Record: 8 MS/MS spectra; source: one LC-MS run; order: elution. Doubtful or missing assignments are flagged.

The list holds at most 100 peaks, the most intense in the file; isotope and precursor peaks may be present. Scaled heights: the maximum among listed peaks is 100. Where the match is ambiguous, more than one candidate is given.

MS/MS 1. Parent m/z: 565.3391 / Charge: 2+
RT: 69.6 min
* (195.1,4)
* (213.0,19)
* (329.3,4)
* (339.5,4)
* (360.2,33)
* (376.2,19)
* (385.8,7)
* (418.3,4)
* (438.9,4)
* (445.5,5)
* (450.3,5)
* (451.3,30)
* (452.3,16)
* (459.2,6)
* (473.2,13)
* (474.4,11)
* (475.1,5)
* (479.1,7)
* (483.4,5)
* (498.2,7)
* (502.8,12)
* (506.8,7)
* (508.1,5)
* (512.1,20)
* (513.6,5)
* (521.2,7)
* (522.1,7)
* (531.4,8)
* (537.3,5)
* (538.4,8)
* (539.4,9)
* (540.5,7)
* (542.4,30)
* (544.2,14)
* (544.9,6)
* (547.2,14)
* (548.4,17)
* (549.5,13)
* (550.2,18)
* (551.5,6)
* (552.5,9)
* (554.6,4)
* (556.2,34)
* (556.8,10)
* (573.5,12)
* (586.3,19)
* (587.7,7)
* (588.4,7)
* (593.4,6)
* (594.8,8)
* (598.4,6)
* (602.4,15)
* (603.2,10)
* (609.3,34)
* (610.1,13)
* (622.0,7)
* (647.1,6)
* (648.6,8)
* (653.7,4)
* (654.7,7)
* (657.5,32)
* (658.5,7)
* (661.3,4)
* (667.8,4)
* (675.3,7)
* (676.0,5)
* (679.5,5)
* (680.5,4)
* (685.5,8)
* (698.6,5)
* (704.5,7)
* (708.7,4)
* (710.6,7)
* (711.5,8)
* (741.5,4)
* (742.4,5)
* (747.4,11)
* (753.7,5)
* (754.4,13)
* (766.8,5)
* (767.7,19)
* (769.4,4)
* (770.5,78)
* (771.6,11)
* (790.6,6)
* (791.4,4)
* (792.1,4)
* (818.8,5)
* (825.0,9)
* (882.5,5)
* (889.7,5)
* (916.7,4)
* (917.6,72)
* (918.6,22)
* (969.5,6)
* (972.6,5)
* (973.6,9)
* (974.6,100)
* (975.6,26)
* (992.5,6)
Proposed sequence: (tmtpro)-APLALFGH, 0.99
Calculated monoisotopic mass: 1128.6616 Da
Organism: Homo sapiens
Peak labels:
- 195.1: y2-H2O
- 213.0: y2
- 360.2: y3
- 376.2: b1
- 473.2: y4 or b2
- 544.2: y5
- 556.2: precursor-H2O++
- 586.3: b3
- 657.5: b4 or y6
- 754.4: y7
- 770.5: b5
- 771.6: b5 iso1
- 917.6: b6
- 918.6: b6 iso1
- 974.6: b7
- 975.6: b7 iso1

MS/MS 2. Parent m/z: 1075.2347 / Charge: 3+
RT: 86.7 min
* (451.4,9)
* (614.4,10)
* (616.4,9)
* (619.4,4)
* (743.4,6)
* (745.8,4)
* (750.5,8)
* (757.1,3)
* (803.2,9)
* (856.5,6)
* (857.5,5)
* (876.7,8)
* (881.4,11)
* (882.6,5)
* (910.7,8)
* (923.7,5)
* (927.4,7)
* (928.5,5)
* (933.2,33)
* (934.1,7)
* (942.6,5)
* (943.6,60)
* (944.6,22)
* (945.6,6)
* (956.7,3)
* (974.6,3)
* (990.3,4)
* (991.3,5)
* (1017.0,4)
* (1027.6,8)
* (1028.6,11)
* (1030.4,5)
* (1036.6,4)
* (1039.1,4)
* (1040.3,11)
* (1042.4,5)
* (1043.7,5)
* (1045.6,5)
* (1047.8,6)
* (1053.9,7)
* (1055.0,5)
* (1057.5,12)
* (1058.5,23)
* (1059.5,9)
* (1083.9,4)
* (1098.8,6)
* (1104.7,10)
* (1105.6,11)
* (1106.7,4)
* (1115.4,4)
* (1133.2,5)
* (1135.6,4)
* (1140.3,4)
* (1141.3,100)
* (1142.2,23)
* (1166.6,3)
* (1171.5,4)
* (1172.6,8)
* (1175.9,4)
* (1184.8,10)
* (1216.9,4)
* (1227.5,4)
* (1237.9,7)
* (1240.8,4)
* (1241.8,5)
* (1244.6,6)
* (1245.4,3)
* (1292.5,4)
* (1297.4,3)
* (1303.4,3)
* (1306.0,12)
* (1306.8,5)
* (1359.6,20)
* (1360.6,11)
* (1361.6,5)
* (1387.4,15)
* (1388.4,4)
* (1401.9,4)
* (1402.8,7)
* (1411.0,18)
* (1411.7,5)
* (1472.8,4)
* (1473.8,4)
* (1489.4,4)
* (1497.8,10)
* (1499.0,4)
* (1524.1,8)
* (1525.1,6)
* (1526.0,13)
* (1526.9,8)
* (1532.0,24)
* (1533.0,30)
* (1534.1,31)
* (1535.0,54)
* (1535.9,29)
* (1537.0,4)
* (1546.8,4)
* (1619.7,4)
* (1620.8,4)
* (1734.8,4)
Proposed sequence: (tmtpro)-VTNMMFSEDLFNK(tmtpro)N(deam)SLEYK(tmtpro), 0.85; alternatively (tmtpro)-VTNMMFSEDLFN(deam)K(tmtpro)NSLEYK(tmtpro), 0.10
The fragments leave the site open.
Calculated monoisotopic mass: 3222.6763 Da
Organism: Homo sapiens
Peak labels under the best match:
- 451.4: y1
- 614.4: y2
- 619.4: b3
- 743.4: y3
- 750.5: b4
- 803.2: y8++
- 856.5: y4
- 876.7: y9++
- 881.4: b5
- 882.6: b5 iso1
- 933.2: y10++
- 943.6: y5
- 944.6: y5 iso1
- 1028.6: b6
- 1058.5: y6
- 1059.5: y6 iso1
- 1098.8: y13++
- 1141.3: b14++
- 1172.6: y14++
- 1184.8: b15++
- 1244.6: b8
- 1245.4: b8 iso1
- 1303.4: y16++
- 1306.0: b17++
- 1359.6: b9
- 1360.6: b9 iso1
- 1387.4: b18++
- 1411.0: y18++
- 1472.8: b10
- 1619.7: b11
- 1620.8: b11 iso1

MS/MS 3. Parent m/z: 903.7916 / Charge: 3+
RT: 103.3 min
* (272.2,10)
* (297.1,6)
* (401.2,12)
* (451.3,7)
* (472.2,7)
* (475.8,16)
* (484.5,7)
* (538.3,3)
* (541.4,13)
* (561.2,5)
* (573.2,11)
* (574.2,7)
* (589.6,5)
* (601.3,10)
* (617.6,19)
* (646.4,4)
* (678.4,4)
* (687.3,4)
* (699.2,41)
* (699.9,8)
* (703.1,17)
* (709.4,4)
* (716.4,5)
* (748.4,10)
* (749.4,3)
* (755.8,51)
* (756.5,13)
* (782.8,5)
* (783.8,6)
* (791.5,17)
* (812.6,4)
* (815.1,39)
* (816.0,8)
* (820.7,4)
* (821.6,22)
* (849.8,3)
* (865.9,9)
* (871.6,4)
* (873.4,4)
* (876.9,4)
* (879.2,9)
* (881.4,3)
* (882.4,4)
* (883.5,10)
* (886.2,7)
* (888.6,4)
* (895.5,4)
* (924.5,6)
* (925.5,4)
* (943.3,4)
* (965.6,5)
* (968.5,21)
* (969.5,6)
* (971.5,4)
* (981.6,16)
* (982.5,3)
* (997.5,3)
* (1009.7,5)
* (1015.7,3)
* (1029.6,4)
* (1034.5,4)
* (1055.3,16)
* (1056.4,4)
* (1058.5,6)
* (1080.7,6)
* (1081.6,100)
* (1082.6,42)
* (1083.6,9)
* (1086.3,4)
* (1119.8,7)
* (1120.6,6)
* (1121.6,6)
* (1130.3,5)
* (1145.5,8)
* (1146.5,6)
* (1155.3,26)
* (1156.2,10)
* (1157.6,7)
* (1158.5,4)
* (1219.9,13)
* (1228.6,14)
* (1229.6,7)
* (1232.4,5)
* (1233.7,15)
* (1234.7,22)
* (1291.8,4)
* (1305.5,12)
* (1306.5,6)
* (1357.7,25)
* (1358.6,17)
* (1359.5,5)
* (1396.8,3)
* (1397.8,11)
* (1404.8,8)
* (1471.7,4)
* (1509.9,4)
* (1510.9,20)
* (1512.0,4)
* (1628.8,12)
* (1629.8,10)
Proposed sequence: (tmtpro)-PGSYSTAIPLLC(cam)SYFFEAEPR, 0.99
Calculated monoisotopic mass: 2708.3481 Da
Organism: Homo sapiens
Peak labels:
- 272.2: y2
- 401.2: y3
- 472.2: y4
- 541.4: b8++
- 573.2: y9++
- 601.3: y5
- 646.4: b10++
- 703.1: b11++
- 709.4: b4
- 748.4: y6
- 749.4: y6 iso1
- 815.1: y13++
- 871.6: y14++
- 895.5: y7
- 968.5: b7
- 969.5: b7 iso1
- 981.6: b15++
- 1055.3: b16++
- 1058.5: y8
- 1081.6: b8
- 1119.8: b17++
- 1145.5: y9
- 1146.5: y9 iso1
- 1155.3: b18++
- 1219.9: b19++
- 1291.8: b10
- 1305.5: y10
- 1306.5: y10 iso1
- 1404.8: b11
- 1628.8: y13
- 1629.8: y13 iso1

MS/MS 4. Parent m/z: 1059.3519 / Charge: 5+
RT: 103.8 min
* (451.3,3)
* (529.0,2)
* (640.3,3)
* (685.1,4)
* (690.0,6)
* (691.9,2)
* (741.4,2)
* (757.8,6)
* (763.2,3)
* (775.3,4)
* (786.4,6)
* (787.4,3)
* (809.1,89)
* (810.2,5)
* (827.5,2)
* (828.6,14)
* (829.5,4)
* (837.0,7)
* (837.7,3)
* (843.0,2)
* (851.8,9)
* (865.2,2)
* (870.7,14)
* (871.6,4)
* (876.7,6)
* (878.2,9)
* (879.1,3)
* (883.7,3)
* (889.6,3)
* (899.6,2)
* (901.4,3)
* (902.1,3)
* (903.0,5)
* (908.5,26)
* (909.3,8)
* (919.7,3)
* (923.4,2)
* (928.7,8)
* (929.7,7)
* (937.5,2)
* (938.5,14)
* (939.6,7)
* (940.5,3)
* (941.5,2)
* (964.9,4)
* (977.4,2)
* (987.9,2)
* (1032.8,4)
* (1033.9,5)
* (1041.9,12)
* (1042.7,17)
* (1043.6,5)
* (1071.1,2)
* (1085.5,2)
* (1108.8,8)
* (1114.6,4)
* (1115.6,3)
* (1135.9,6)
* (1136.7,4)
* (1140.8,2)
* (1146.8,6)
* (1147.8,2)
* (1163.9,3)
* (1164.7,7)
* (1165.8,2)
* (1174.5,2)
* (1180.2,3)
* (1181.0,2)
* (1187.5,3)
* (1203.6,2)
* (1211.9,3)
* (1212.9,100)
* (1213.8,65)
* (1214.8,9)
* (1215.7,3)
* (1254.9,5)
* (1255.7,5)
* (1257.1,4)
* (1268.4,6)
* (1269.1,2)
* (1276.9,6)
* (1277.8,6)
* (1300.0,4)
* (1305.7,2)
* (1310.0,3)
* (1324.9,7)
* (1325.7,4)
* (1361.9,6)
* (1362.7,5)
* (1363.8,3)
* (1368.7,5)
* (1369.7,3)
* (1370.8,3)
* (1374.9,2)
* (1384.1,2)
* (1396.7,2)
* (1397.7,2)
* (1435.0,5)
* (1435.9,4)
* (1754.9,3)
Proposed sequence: (tmtpro)-LGDNAYPFTLQMVTNLPC(cam)SVTLQPGPEDAGK(tmtpro)PC(cam)GIDFEVK(tmtpro) as its M+1 isotope, 0.85; alternatively anything else, 0.15
Calculated monoisotopic mass: 5290.7174 Da
Organism: Homo sapiens
Peak labels:
- 451.3: y1
- 775.3: b5
- 828.6: b12++
- 878.2: b13++
- 938.5: b6
- 939.6: b6 iso1
- 1041.9: b16++
- 1212.9: y17++ or y28+++
- 1396.7: b10
- 1397.7: b10 iso1
- 1754.9: b13

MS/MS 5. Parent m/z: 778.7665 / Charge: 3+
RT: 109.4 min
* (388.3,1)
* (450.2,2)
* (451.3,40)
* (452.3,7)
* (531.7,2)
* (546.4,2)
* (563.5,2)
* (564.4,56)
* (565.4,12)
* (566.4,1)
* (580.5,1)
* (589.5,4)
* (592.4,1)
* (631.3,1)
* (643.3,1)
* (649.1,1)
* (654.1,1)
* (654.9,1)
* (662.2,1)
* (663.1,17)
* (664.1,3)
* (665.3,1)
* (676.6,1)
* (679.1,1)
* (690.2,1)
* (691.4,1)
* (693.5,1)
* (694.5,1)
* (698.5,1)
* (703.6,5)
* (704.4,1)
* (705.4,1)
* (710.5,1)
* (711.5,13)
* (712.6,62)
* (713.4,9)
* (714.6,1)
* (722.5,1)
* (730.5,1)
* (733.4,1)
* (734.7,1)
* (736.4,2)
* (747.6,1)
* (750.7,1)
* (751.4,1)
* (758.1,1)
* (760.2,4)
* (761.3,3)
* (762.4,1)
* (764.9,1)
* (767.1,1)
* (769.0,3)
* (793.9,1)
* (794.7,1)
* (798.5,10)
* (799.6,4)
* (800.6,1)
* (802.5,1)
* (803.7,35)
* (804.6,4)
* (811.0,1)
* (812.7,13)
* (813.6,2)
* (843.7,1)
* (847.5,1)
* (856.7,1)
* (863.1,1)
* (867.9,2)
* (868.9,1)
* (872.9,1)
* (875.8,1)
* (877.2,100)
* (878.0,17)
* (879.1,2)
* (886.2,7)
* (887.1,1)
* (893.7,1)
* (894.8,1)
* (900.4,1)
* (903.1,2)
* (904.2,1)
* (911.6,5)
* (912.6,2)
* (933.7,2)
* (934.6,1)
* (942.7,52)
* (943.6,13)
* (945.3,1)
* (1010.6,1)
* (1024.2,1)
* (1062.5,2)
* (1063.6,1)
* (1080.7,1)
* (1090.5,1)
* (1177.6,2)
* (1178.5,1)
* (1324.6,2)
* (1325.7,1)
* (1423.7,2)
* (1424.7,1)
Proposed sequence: (tmtpro)-SEAAN(deam)GNLDFVLSFLK(tmtpro), 0.70; alternatively (tmtpro)-SEAANGN(deam)LDFVLSFLK(tmtpro), 0.10; alternatively anything else, 0.20
The fragments leave the site open.
Peak labels under the best match:
- 451.3: y1
- 452.3: y1 iso1
- 531.7: b8++
- 564.4: y2
- 565.4: y2 iso1
- 589.5: b9++
- 663.1: b10++
- 703.6: b11-H2O++
- 711.5: y3
- 712.6: b11++
- 769.0: b12++
- 798.5: y4
- 799.6: y4 iso1
- 803.7: b13-H2O++
- 812.7: b13++
- 877.2: b14-H2O++
- 886.2: b14++
- 911.6: y5
- 912.6: y5 iso1
- 942.7: b15++
- 1177.6: b9
- 1178.5: b9 iso1
- 1423.7: b11
- 1424.7: b11 iso1

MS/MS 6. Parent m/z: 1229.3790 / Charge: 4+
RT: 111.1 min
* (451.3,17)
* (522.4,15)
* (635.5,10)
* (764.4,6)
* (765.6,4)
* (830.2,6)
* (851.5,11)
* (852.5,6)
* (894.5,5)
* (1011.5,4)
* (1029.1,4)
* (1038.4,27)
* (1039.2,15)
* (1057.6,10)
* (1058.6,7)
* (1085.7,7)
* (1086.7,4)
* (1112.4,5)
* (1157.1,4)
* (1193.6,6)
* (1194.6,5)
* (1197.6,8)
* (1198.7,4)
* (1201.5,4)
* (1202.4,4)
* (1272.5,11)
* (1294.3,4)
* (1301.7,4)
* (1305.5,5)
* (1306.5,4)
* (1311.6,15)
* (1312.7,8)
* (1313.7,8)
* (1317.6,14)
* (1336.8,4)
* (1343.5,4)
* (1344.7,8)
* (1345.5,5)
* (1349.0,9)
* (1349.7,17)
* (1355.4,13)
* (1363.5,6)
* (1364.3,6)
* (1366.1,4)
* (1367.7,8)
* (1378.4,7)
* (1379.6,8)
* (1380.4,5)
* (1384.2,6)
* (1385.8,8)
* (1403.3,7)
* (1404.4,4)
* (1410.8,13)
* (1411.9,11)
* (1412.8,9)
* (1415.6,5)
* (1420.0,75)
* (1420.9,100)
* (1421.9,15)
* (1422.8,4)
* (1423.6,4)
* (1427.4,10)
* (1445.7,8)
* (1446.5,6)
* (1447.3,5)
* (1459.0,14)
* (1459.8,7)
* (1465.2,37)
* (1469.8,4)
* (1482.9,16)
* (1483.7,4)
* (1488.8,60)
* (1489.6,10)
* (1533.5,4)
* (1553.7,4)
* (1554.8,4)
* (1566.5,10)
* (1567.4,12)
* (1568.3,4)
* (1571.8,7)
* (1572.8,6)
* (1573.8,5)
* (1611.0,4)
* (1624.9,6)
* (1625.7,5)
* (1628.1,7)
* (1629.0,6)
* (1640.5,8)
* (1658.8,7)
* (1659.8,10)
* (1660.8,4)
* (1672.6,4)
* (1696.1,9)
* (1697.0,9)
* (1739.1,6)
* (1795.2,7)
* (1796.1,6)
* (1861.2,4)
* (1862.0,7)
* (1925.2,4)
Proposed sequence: (tmtpro)-SAFSNLSTSQMLSPAQDSHTNTDLPPVSEQIMQTLSELAK(tmtpro) as its M+2 isotope, 0.85; alternatively (tmtpro)-SAFSNLSTSQMLSPAQDSHTN(deam)TDLPPVSEQIMQTLSELAK(tmtpro) as its M+1 isotope, 0.05
The 1 Da shift has two readings: isotope or deamidation.
Calculated monoisotopic mass: 4911.4767 Da
Organism: Homo sapiens
Peak labels under the best match:
- 451.3: y1
- 522.4: y2
- 635.5: y3
- 764.4: y4
- 851.5: y5
- 852.5: y5 iso1
- 1011.5: b7
- 1038.4: y16++
- 1410.8: b24-H2O++
- 1420.0: b24++
- 1566.5: b27++
- 1571.8: b12
- 1572.8: b12 iso1
- 1658.8: b13

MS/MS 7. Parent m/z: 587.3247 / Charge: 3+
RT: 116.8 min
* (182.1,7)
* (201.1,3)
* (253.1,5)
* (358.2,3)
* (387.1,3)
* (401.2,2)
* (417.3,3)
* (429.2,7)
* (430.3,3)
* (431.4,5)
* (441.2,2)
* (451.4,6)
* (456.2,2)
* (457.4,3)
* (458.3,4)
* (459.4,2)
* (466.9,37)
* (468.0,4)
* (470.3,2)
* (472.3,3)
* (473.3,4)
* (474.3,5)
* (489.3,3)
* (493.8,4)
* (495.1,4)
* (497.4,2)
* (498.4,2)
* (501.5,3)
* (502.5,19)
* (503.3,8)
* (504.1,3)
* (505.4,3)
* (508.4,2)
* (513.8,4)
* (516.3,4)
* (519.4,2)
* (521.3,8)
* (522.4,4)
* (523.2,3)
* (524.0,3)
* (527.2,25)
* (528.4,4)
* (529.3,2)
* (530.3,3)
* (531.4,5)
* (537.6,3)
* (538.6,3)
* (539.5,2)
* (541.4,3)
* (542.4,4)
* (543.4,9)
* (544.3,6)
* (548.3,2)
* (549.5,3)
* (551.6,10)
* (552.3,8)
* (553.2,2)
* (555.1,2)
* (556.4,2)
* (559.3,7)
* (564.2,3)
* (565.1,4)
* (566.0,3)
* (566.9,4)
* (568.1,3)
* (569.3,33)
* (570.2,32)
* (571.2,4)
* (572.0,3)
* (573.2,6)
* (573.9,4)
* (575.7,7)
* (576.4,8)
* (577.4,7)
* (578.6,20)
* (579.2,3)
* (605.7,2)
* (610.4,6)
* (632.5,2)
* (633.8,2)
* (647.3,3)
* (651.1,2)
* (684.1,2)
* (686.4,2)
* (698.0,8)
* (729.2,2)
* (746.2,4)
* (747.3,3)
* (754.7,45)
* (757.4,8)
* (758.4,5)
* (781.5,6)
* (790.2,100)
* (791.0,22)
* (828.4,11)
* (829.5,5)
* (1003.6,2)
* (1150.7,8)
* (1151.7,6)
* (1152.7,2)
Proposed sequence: (tmtpro)-LTLDNAAFPFLAY, 0.90
Calculated monoisotopic mass: 1758.9517 Da
Organism: Homo sapiens
Peak labels:
- 182.1: y1
- 253.1: y2
- 466.9: b6++
- 502.5: b7++
- 519.4: b2
- 610.4: y5
- 632.5: b3
- 698.0: b10++
- 754.7: b11++
- 757.4: y6
- 758.4: y6 iso1
- 790.2: b12++
- 828.4: y7
- 829.5: y7 iso1
- 1003.6: b7
- 1150.7: b8
- 1151.7: b8 iso1

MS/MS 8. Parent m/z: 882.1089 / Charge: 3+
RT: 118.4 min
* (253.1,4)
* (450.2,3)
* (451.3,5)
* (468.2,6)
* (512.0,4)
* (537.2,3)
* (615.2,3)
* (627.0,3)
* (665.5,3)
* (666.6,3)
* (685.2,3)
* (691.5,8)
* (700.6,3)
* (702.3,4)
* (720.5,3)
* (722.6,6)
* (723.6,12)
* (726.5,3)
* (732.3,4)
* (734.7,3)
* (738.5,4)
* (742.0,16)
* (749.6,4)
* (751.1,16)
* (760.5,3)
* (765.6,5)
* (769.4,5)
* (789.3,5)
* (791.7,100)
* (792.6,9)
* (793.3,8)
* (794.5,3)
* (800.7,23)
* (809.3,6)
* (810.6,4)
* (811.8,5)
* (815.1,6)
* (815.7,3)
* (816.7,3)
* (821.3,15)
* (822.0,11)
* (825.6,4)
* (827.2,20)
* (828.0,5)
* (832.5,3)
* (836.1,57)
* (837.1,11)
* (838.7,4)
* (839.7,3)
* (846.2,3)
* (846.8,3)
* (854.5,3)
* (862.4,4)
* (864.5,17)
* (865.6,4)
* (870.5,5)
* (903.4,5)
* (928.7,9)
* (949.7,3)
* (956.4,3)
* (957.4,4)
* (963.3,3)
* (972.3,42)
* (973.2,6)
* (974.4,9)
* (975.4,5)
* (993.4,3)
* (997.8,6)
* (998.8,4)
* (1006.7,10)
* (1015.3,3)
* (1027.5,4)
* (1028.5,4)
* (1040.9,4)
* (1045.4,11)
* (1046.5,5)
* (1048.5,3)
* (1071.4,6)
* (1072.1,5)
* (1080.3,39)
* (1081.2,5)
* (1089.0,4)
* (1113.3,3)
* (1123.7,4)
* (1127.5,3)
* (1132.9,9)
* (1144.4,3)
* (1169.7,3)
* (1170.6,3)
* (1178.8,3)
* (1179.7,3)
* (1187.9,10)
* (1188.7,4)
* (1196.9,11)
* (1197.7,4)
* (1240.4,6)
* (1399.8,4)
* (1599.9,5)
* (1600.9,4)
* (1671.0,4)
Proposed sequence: (tmtpro)-TVFIQEFTETVAANSSFSQSF, 0.90
Calculated monoisotopic mass: 2643.3029 Da
Organism: Homo sapiens
Peak labels:
- 253.1: y2
- 450.2: y4-H2O
- 468.2: y4
- 615.2: y5
- 702.3: y6
- 742.0: b10-H2O++
- 751.1: b10++
- 765.6: b4
- 789.3: y7
- 791.7: b11-H2O++
- 800.7: b11++
- 827.2: b12-H2O++
- 836.1: b12++
- 903.4: y8
- 928.7: b14++
- 956.4: y9-H2O
- 957.4: y9-NH3
- 972.3: b15++
- 974.4: y9
- 975.4: y9 iso1
- 1006.7: b16-H2O++
- 1045.4: y10
- 1046.5: y10 iso1
- 1080.3: b17-H2O++
- 1132.9: b18++
- 1144.4: y11
- 1169.7: b7
- 1170.6: b7 iso1
- 1187.9: b19-H2O++
- 1196.9: b19++
- 1399.8: b9
- 1599.9: b11
- 1600.9: b11 iso1
- 1671.0: b12

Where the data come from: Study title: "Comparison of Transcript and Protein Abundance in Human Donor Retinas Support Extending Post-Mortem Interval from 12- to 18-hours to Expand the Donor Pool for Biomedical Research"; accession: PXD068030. Source species: Homo sapiens. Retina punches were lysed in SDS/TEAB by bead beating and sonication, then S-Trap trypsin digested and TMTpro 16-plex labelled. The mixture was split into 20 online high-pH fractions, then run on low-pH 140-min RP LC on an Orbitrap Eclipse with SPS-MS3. Recorded for this sample: material: retina (macular punch inferior to fovea); mixed in multiplex: post-mortem interval 12 h and 18 h, 7 donors; fraction: high pH fraction 32% acetonitrile. Protease for the digest: trypsin. Mass spectrometer Orbitrap Eclipse, fragmentation CID. Fragments were measured at unit resolution, so match them within 0.5 m/z.